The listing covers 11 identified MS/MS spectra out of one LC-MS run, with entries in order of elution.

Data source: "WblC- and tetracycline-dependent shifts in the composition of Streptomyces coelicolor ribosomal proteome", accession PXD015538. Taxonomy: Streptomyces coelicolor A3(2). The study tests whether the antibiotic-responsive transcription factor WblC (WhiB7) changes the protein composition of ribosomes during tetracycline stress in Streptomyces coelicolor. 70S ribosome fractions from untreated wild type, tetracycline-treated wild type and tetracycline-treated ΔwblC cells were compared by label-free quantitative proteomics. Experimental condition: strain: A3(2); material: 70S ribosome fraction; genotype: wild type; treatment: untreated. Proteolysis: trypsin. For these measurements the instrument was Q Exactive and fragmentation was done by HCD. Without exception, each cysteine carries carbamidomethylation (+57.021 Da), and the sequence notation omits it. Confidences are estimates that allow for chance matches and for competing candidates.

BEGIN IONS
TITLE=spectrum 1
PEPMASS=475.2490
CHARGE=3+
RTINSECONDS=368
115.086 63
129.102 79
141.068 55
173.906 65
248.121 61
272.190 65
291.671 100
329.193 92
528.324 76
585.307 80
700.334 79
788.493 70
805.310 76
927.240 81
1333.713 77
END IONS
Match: ARKEPAADAANPGR
Confidence: 90%
Could also be: n/a
Elemental formula: C58H98N22O20
Fragment annotation: 329.193 [y3], 585.307 [y6], 700.334 [y7], 291.671 [b5++]

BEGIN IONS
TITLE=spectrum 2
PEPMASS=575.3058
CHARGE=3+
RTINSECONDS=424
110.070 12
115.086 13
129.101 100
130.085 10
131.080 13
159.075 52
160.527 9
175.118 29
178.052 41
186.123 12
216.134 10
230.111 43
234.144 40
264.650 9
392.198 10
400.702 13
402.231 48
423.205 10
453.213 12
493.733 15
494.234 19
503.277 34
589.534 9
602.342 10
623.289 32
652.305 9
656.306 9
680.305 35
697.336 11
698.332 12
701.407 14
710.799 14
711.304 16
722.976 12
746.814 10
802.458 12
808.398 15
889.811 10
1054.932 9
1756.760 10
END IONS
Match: RHEAEGKNTVVTPASK
Confidence: 99%
Could also be: n/a
Elemental formula: C72H122N24O25
Fragment annotation: 234.144 [y2], 402.231 [y4], 503.277 [y5], 602.342 [y6], 701.407 [y7], 802.458 [y8], 423.205 [b3], 623.289 [b5], 680.305 [b6], 808.398 [b7], 129.101 [y1-H2O], 130.085 [y1-NH3], 216.134 [y2-H2O], 453.213 [b8-NH3++], 652.305 [a6], 110.070 [Imm-H]

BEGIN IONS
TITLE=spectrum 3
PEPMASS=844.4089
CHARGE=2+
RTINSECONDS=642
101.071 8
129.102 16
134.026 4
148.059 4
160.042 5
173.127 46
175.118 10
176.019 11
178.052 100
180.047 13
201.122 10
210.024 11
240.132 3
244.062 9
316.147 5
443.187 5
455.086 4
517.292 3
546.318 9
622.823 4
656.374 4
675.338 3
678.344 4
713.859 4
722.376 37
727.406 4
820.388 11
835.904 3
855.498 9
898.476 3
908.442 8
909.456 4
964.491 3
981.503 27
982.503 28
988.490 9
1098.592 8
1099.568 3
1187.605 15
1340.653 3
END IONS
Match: TVDALRAKQDEQGGAE
Confidence: 99%
Could also be: n/a
Elemental formula: C68H114N22O28
Fragment annotation: 148.059 [y1], 201.122 [b2], 316.147 [b3], 656.374 [b6], 727.406 [b7], 855.498 [b8], 1098.592 [b10], 678.344 [b12++], 443.187 [y5-H2O], 173.127 [a2], 835.904 [precursor-NH3++], 101.071 [Imm-Q]

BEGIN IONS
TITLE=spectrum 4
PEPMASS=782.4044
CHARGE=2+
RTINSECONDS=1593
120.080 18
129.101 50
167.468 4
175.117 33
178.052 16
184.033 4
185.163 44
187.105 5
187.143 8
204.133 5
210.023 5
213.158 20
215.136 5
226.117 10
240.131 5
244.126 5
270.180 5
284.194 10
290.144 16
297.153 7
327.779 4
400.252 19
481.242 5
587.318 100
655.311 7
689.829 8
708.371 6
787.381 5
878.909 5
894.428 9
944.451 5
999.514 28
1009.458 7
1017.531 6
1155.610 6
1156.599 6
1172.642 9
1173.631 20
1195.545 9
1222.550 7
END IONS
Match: LVGVSVDADGNKAYR
Confidence: 99%
Could also be: n/a
Elemental formula: C67H110N20O23
Fragment annotation: 175.117 [y1], 708.371 [y6], 894.428 [y8], 1009.458 [y9], 1195.545 [y11], 213.158 [b2], 270.180 [b3], 1155.610 [b12], 185.163 [a2], 226.117 [int. GVS-H2O], 244.126 [int. GVS]

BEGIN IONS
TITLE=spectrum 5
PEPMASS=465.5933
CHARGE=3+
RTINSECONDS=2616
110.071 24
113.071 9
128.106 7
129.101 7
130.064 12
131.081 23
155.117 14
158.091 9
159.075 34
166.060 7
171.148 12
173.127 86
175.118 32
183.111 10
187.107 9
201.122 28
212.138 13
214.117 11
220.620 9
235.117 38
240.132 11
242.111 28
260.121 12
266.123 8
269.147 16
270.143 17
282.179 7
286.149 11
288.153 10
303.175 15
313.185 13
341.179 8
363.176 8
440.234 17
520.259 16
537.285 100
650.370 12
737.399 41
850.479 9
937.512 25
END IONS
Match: TGTVVSLSLPHQR
Confidence: 99%
Could also be: n/a
Elemental formula: C60H103N19O19
Fragment annotation: 175.118 [y1], 303.175 [y2], 440.234 [y3], 220.620 [y3++], 537.285 [y4], 269.147 [y4++], 650.370 [y5], 737.399 [y6], 850.479 [y7], 937.512 [y8], 159.075 [b2], 260.121 [b3], 158.091 [y1-NH3], 286.149 [y2-NH3], 520.259 [y4-NH3], 242.111 [b3-H2O], 341.179 [b4-H2O], 131.081 [a2], 173.127 [int. TV-CO], 183.111 [int. TV-H2O], 187.107 [int. VS], 201.122 [int. TV], 235.117 [int. PH], 266.123 [int. HQ], 270.143 [int. SLS-H2O], 288.153 [int. SLS], 363.176 [int. PHQ], 110.071 [Imm-H]

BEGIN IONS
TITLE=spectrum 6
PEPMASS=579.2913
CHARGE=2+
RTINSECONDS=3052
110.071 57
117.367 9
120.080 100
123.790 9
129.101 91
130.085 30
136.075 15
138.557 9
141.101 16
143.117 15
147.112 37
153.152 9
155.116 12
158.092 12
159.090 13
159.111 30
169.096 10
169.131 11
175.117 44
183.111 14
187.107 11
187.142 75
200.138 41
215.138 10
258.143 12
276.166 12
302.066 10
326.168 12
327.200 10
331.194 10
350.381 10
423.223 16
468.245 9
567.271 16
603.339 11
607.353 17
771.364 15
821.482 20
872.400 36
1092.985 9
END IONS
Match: VSVTGFGSFEK
Confidence: 99%
Could also be: n/a
Elemental formula: C53H80N12O17
Fragment annotation: 147.112 [y1], 423.223 [y3], 567.271 [y5], 771.364 [y7], 872.400 [y8], 187.107 [b2], 129.101 [y1-H2O], 130.085 [y1-NH3], 258.143 [y2-H2O], 169.096 [b2-H2O], 159.111 [a2], 120.080 [Imm-F]

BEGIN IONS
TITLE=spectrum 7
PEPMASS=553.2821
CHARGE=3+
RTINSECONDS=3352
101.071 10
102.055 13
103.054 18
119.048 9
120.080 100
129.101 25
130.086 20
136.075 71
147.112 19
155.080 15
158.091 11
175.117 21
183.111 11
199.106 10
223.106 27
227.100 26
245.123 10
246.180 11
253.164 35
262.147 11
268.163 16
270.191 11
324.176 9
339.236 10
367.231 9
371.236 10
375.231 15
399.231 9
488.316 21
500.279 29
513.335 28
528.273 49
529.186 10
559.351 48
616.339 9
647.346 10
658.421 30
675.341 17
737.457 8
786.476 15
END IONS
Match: EGDTGSPEVQVALLSR
Confidence: 90%
Could also be: n/a
Elemental formula: C69H116N20O27
Fragment annotation: 175.117 [y1], 262.147 [y2], 375.231 [y3], 488.316 [y4], 559.351 [y5], 658.421 [y6], 786.476 [y7], 158.091 [y1-NH3], 245.123 [y2-NH3], 529.186 [b6-H2O], 102.055 [a1], 101.071 [Imm-Q]

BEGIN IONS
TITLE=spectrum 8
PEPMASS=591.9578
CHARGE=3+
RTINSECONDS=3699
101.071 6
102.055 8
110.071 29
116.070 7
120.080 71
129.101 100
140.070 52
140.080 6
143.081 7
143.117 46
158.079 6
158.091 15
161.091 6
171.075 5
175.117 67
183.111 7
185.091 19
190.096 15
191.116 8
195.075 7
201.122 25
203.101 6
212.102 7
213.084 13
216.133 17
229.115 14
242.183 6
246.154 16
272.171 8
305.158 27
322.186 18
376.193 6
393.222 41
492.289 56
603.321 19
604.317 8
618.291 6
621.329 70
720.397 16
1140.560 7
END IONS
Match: ETSTSKFDGTVEVAFR
Confidence: 90%
Could also be: n/a
Elemental formula: C77H120N20O28
Fragment annotation: 175.117 [y1], 322.186 [y2], 393.222 [y3], 492.289 [y4], 621.329 [y5], 720.397 [y6], 1140.560 [y10], 158.091 [y1-NH3], 305.158 [y2-NH3], 376.193 [y3-NH3], 603.321 [y5-H2O], 213.084 [b2-H2O], 102.055 [a1], 203.101 [a2], 183.111 [int. TV-H2O], 201.122 [int. TV], 216.133 [int. SK], 229.115 [int. VE], 120.080 [Imm-F]

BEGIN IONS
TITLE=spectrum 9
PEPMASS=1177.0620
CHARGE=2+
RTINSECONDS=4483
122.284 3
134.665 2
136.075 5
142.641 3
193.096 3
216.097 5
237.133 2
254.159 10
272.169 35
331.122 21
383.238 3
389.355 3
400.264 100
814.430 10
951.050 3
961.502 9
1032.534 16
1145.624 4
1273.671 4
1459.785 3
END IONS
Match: TNDVDGYESVQIAFGEIDPRK
Confidence: 90%
Could also be: n/a
Elemental formula: C102H157N27O37
Fragment annotation: 400.264 [y3], 814.430 [y7], 961.502 [y8], 1032.534 [y9], 1145.624 [y10], 1273.671 [y11], 1459.785 [y13], 216.097 [b2], 331.122 [b3], 383.238 [y3-NH3], 254.159 [int. PR], 136.075 [Imm-Y]

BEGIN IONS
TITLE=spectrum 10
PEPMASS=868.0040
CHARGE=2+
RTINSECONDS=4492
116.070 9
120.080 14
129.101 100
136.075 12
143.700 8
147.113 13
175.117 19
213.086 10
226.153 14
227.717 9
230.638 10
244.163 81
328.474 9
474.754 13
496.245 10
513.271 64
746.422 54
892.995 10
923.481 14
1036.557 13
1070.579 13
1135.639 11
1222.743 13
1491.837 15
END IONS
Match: RLQDPLAELVKIDPK
Confidence: 90%
Could also be: n/a
Elemental formula: C78H135N21O23
Fragment annotation: 147.113 [y1], 244.163 [y2], 1222.743 [y11], 513.271 [b4], 923.481 [b8], 1036.557 [b9], 1135.639 [b10], 1491.837 [b13], 746.422 [b13++], 129.101 [y1-H2O], 226.153 [y2-H2O], 496.245 [b4-NH3], 213.086 [int. DP]

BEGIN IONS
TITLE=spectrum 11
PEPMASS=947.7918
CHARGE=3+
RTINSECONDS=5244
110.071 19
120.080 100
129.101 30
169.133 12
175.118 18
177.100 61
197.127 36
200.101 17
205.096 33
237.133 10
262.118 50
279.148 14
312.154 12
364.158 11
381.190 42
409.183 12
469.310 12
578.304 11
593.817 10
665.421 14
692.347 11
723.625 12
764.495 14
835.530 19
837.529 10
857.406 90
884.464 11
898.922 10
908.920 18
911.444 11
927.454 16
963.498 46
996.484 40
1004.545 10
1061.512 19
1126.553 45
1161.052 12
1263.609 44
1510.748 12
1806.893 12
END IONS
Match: GFGFIAQEGGGPDVFVHYSAINAQGFR
Confidence: 90%
Could also be: n/a
Elemental formula: C131H185N35O37
Fragment annotation: 175.118 [y1], 578.304 [y5], 692.347 [y6], 963.498 [y9], 1126.553 [y10], 1263.609 [y11], 996.484 [y19++], 205.096 [b2], 262.118 [b3], 409.183 [b4], 177.100 [a2], 381.190 [a4], 200.101 [int. AQ], 237.133 [int. VH], 312.154 [int. PDV], 110.071 [Imm-H], 120.080 [Imm-F]